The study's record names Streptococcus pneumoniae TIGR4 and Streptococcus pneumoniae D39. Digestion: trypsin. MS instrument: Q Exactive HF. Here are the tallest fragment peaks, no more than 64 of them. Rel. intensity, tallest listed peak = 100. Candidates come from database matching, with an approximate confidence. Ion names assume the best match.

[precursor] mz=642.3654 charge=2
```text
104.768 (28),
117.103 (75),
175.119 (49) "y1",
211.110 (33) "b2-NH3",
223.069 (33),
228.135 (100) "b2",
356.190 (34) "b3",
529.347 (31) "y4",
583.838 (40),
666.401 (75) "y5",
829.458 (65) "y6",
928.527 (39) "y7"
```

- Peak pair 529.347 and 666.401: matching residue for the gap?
  The residue matching the gap of 137.054 is histidine (H), residue mass 137.059.

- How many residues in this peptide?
  The peptide has 10 residues.

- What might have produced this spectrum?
  VQQVYHQIIR 0.99

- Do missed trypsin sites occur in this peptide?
  No missed sites.

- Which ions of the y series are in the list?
  y1, y4, y5, y6 and y7.